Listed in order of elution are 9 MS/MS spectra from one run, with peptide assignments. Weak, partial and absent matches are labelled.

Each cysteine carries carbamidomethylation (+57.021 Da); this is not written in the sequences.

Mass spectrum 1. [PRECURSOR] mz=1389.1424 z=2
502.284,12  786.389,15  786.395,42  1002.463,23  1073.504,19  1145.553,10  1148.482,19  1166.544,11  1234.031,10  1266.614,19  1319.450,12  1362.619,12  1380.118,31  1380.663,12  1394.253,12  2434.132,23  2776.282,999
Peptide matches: {"NMVTGAAQ[Deamidated]MDGAILVCAATDGPMPQTR": "50%"}
Fragment annotation:
y7: 786.395
parent-H2O^2: 1380.118
y9: 1002.463
b12: 1148.482
y10: 1073.504
y25^2: 1266.614
y23^2: 1166.544

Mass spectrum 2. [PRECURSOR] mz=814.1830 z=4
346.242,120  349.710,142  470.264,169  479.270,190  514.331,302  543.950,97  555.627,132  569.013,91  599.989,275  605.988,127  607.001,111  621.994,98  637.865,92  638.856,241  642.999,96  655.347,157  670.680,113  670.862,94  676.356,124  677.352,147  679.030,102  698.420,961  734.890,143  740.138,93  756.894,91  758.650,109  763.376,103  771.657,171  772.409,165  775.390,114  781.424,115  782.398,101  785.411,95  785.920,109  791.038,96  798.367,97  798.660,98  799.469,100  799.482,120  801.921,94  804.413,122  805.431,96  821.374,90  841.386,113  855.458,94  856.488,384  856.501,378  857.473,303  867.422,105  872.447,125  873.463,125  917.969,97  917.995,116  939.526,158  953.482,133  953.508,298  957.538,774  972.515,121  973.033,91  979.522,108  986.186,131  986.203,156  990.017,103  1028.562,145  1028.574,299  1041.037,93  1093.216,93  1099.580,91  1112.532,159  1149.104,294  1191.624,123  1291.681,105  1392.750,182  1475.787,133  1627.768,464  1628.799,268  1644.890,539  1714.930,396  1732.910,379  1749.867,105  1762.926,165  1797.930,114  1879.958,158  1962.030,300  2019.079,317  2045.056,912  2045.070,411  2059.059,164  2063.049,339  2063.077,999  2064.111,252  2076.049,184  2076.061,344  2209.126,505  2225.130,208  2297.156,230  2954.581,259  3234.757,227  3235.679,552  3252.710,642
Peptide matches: {"VAEPVKQ[Deamidated]EAPKPVEAASTQTYATGTPSPAAKK": "45%", "VAEPVKQEAPKPVEAASTQTYATGTPSPAAKK picked at isotope +1": "35%"}
Either deamidation, or the instrument picked a heavier isotope.
Fragment annotation under the best match:
b20: 2063.077
y7: 698.420
b20-H2O: 2045.056
y10: 957.538
b21-NH3: 2209.126
b17-H2O: 1714.930
y9: 856.488
b17: 1732.910
y21: 2076.061
y5: 514.331
b19: 1962.030
y11: 1028.574
b22^2: 1149.104
y29: 2954.581
b22: 2297.156
y10^2: 479.270
y30^4: 771.657
y10-H2O^2: 470.264
y21-NH3: 2059.059
y10-H2O: 939.526
y19: 1879.958
y7^2: 349.710
b9: 953.482
y12: 1191.624
b19-H2O^2: 972.515
y3: 346.242
y18-NH3^2: 867.422
y20^2: 990.017
y8: 799.469

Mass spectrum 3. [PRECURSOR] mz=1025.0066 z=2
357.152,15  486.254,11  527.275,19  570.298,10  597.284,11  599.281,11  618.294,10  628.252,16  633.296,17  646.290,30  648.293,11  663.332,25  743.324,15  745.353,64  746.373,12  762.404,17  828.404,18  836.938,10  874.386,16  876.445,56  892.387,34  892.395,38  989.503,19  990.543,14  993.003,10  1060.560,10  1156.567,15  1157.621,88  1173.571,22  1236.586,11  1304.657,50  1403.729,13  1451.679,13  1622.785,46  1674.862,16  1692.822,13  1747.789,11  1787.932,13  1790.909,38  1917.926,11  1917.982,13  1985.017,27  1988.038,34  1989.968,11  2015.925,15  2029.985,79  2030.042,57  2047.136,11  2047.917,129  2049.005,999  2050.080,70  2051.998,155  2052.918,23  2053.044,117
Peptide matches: {"MQN[Deamidated]GTLVM[Oxidation]PAINVNDSVTK": "70%", "MQ[Deamidated]NGTLVM[Oxidation]PAINVNDSVTK": "25%"}
These differ only in where the modification sits.
Taxon: Chryseobacterium nematophagum
Fragment annotation under the best match:
parent: 2049.005
y11: 1157.621
b7: 745.353
y8: 876.445
y12: 1304.657
b8: 892.387
b6: 646.290
y6: 663.332
b11: 1173.571
y7: 762.404
b8-H2O: 874.386
y16: 1674.862
y18: 1917.982
y13: 1403.729
y10: 1060.560
a6: 618.294
parent-CH4SO^2: 993.003

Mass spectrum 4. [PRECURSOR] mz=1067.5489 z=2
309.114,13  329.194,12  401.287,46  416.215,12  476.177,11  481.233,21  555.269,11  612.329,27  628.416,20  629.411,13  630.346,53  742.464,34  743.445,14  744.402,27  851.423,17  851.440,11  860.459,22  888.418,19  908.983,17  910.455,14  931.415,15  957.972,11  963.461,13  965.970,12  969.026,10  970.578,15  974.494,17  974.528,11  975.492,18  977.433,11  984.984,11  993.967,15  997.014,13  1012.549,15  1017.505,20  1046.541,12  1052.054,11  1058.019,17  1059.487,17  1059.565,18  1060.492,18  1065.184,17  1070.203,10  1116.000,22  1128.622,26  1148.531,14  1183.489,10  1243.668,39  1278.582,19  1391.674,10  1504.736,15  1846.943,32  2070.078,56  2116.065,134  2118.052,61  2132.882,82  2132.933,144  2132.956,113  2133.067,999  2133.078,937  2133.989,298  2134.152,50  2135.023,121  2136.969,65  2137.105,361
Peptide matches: {"VSTGATLNM[Oxidation]N[Deamidated]GTLDNQVIIR": "75%", "VSTGATLNM[Oxidation]NGTLDN[Deamidated]QVIIR": "10%"}
These differ only in where the modification sits.
Taxon: Chryseobacterium nematophagum
Fragment annotation under the best match:
b7: 630.346
y3: 401.287
y11: 1243.668
y6: 742.464
y17: 1846.943
b7-H2O: 612.329
b8: 744.402
y10: 1128.622
y5: 628.416
y15-NH3^2: 851.423
y18^2: 974.494
y8: 970.578
y13: 1504.736
y18-NH3^2: 965.970
b5: 416.215

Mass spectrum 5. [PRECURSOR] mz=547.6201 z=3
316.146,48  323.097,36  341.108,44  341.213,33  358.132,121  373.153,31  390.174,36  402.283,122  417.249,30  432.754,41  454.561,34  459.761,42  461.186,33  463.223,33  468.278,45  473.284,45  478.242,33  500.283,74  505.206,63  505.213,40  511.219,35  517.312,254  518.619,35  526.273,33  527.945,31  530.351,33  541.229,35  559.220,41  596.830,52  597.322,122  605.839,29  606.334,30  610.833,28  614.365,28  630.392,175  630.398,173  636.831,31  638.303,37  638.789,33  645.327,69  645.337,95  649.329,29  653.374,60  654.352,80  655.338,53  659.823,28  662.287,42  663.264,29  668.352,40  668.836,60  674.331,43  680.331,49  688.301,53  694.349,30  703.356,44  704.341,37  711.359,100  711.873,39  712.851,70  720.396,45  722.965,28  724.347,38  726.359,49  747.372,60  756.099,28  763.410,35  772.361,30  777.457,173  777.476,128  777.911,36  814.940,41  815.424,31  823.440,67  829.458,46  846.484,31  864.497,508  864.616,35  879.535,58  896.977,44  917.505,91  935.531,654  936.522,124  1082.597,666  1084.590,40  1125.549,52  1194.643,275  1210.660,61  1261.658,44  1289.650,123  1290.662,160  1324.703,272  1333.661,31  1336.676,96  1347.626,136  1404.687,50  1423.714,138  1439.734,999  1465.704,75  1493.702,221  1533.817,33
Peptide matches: {"SLN[Deamidated]NQFASFIDKVR picked at isotope +1": "85%"}
Modified residues: deamidation on N3 | Share of listed intensity explained: 53% | Taxon: Homo sapiens
Fragment annotation:
y12: 1439.734
y9: 1082.597
y8: 935.531
y7: 864.497
y11: 1324.703
y4: 517.312
y5: 630.392
y6: 777.457
y10-NH3^2: 597.322
y3: 402.283
y12-H2O^2: 711.359
y8-H2O: 917.505
y11-NH3^2: 654.352
b13: 1465.704
y4-NH3: 500.283
int. N[Deamidated]NQF: 505.206
y10: 1210.660
b6-NH3: 688.301
y10-H2O^2: 596.830
b3: 316.146
y8-NH3^2: 459.761
y7^2: 432.754
b5-NH3: 541.229
int. SFID: 463.223
y7-H2O: 846.484
y10^2: 605.839

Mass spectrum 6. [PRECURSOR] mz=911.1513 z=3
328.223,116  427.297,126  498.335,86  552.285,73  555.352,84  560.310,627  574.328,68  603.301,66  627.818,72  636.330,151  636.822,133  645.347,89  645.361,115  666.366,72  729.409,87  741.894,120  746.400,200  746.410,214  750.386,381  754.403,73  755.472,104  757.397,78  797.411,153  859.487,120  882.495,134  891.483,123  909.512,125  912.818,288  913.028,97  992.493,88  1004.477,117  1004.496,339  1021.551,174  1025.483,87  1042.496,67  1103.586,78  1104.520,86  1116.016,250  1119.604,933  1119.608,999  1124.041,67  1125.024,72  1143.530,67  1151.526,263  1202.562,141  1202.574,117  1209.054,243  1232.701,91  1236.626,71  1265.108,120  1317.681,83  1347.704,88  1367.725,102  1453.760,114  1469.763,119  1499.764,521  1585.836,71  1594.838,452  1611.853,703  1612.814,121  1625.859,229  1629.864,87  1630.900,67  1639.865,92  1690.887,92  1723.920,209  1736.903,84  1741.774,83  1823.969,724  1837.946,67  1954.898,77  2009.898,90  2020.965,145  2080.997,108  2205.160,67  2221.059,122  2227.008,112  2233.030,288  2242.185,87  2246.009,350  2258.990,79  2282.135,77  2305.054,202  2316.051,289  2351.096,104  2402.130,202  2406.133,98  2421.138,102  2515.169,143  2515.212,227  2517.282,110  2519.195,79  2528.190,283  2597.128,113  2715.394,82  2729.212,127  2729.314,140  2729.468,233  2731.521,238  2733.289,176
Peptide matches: {"AKIELSSSPQTEIN[Deamidated]LPYITATATGPK": "85%"}
Modified residues: deamidation on N14 | Mass error: -0.2 ppm | Share of listed intensity explained: 25% | Taxon: Chryseobacterium nematophagum
Fragment annotation:
y11: 1119.604
y11^2: 560.310
b14: 1499.764
b15-H2O: 1594.838
b14^2: 750.386
y8: 746.400
b12^2: 636.330
b15: 1612.814
y9: 859.487
y7: 645.361
b13-NH3: 1367.725
y16: 1690.887
y12: 1232.701
y13: 1347.704
b7: 729.409
b21-NH3: 2242.185
b5: 555.352
b12-NH3^2: 627.818
y6: 574.328

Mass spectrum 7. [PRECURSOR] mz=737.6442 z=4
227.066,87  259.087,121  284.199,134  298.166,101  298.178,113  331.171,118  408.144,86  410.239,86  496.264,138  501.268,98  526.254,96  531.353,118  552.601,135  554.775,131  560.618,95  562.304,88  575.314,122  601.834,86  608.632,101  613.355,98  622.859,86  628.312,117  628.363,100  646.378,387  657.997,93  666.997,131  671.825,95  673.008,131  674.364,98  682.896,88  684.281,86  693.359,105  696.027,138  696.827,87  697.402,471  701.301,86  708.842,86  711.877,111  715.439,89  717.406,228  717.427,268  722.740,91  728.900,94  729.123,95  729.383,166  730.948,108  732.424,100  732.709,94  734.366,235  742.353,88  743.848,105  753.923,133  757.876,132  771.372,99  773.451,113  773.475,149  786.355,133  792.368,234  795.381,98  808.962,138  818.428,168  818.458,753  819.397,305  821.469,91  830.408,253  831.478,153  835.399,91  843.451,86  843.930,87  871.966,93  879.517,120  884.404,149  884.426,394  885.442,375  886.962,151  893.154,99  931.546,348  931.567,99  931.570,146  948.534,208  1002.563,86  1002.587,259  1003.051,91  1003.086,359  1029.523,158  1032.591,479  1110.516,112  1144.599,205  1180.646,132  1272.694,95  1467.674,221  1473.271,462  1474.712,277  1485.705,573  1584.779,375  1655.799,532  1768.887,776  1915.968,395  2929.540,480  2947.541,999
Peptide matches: {"SGQHFEVVKN[Deamidated]QTEVALFTLTAEEIKK": "40%", "SGQHFEVVKNQ[Deamidated]TEVALFTLTAEEIKK": "35%", "SGQ[Deamidated]HFEVVKNQTEVALFTLTAEEIKK": "10%"}
These differ only in where the modification sits.
Taxon: Chryseobacterium nematophagum
Fragment annotation under the best match:
parent: 2947.541
b16: 1768.887
y7: 818.458
b13: 1485.705
b15: 1655.799
y9: 1032.591
b17: 1915.968
b8: 884.426
y5: 646.378
b14: 1584.779
y8: 931.546
b15-H2O^2: 819.397
y6: 717.406
b13-H2O: 1467.674
b15^3: 552.601
int. VAL: 284.199
b18^3: 673.008
b11^2: 628.312
b10-NH3: 1110.516
y5-H2O: 628.363

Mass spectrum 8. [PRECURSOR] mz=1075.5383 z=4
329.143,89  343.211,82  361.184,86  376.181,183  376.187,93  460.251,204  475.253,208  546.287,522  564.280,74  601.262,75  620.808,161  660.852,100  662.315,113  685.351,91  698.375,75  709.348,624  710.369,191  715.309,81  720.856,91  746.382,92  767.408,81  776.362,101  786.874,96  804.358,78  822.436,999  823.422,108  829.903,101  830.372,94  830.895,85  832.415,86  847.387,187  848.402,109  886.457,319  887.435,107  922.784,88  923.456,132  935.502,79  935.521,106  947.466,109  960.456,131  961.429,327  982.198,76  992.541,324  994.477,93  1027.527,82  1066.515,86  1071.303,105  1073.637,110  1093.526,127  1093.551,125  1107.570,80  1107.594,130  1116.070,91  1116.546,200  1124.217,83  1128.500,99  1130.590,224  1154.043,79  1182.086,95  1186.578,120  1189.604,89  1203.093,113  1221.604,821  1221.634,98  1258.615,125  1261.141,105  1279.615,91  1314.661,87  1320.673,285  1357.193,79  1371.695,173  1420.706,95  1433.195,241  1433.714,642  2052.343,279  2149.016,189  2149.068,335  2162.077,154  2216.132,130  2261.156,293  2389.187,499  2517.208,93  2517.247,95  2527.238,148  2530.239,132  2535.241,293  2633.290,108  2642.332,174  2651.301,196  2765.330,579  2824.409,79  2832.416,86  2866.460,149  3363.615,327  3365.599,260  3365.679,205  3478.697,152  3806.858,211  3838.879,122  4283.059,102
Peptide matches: {"VFNVSDNANPSLISEAIFNKVEFNDVNVDNGILYAVGGDK picked at isotope +1": "85%"}
Modified residues: none | Share of listed intensity explained: 49%
Fragment annotation:
y8: 822.436
y12: 1221.604
y7: 709.348
b25: 2765.330
y6: 546.287
b22: 2389.187
b9: 961.429
b31: 3363.615
y10: 992.541
y13: 1320.673
b21^2: 1130.590
b35-NH3: 3806.858
y5: 475.253
b4: 460.251
b8: 847.387
y4: 376.181
b13: 1371.695
y23: 2527.238
b12: 1258.615
y36: 3838.879
b22-NH3^2: 1186.578
b6: 662.315
y26^3: 947.466
b24-NH3: 2633.290
y9: 935.521
b7: 776.362
y13^2: 660.852
b11-NH3: 1128.500
y22-NH3^2: 1182.086
y26^2: 1420.706
b8-NH3: 830.372
int. VEF: 376.187
int. NDV: 329.143
b3: 361.184
y15^2: 767.408

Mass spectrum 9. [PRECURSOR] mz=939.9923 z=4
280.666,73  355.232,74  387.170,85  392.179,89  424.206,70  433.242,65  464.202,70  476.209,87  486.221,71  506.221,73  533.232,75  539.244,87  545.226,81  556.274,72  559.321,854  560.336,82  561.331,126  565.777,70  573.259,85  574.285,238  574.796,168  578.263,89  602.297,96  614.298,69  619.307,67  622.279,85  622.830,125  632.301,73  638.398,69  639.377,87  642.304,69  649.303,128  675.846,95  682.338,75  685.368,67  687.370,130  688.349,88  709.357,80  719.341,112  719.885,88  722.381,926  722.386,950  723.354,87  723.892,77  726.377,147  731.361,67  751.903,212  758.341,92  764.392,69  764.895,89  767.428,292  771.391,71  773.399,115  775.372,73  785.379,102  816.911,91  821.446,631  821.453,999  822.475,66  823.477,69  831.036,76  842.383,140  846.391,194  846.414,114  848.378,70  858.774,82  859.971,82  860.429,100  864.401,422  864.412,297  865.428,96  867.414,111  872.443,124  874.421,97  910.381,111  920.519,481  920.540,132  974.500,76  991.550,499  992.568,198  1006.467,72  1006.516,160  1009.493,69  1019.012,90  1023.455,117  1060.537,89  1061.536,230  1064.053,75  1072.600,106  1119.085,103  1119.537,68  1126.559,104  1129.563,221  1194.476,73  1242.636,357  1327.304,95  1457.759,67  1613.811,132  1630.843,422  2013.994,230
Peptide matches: {"YVELNSSAPVSILQEIYGTTATAQDIAVVYPSSLR picked at isotope +1": "60%", "YVELNSSAPVSILQEIYGTTATAQ[Deamidated]DIAVVYPSSLR": "25%"}
Either deamidation, or the instrument picked a heavier isotope.
Taxon: Chryseobacterium nematophagum
Fragment annotation under the best match:
y7: 821.453
y6: 722.381
y5: 559.321
y9: 991.550
y8: 920.519
b15: 1630.843
b12-H2O: 1242.636
b8: 864.412
b10 iso1: 1061.536
b11-H2O: 1129.563
y14-NH3^2: 751.903
b8-H2O: 846.391
b15-NH3: 1613.811
y21-H2O^2: 1119.085
b3: 392.179
b10: 1060.537
int. ILQ: 355.232
b7-H2O: 775.372
b5: 619.307
int. AVVY: 433.242

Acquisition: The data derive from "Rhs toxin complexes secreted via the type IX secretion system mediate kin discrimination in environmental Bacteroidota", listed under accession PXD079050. In terms of species, the sample is from Chryseobacterium nematophagum. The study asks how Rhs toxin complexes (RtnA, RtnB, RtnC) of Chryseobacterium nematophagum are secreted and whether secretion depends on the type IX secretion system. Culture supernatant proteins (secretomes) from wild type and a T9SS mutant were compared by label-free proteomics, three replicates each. Digested with trypsin. Recorded on timsTOF HT.